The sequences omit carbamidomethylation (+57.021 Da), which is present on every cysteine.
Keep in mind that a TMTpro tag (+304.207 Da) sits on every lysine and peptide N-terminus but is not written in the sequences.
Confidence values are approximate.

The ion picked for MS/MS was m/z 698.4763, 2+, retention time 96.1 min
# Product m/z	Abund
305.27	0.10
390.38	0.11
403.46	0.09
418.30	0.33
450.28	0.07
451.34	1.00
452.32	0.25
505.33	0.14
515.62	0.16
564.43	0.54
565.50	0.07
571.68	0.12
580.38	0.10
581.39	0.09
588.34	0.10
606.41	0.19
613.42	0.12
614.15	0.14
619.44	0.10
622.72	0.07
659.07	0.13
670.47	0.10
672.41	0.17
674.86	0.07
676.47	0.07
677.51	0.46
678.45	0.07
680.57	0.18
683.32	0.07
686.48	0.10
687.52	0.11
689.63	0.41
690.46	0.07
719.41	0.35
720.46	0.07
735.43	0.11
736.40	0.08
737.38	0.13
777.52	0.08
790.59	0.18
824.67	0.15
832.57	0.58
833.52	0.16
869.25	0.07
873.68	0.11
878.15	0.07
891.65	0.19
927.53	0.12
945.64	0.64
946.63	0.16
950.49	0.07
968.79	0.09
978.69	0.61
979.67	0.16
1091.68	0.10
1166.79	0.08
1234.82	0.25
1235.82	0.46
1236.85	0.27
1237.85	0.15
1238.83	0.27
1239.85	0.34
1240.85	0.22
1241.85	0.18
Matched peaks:
390.38 → a1
418.30 → b1
451.34 → y1
452.32 → y1 isotope
505.33 → b2
564.43 → y2
565.50 → y2 isotope
588.34 → b3-H2O
606.41 → b3
677.51 → y3
678.45 → y3 isotope
689.63 → precursor-H2O 2+
719.41 → b4
720.46 → b4 isotope
790.59 → y4
832.57 → b5
833.52 → b5 isotope
873.68 → y5-H2O
891.65 → y5
945.64 → b6
946.63 → b6 isotope
978.69 → y6
979.67 → y6 isotope
What it could be:
1. LSTLLIK: 0.99
Mods: only the fixed ones
Calculated mass: 1394.9358 Da
Mass error: +1.6 ppm
Share of listed intensity explained: 55%
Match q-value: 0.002
Observed mass: 1394.938 Da
Order not fixed by the main ion series: none

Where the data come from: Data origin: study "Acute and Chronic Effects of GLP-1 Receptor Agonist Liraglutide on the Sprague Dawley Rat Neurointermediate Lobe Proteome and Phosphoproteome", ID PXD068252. organism=Rattus norvegicus. Sample details: material: neurointermediate lobe of pituitary; strain: Sprague Dawley; fraction: 12. Digestion was done with trypsin. Note that the data were acquired on Orbitrap Fusion Lumos with CID fragmentation. Expect fragment mass errors of up to 0.5 m/z.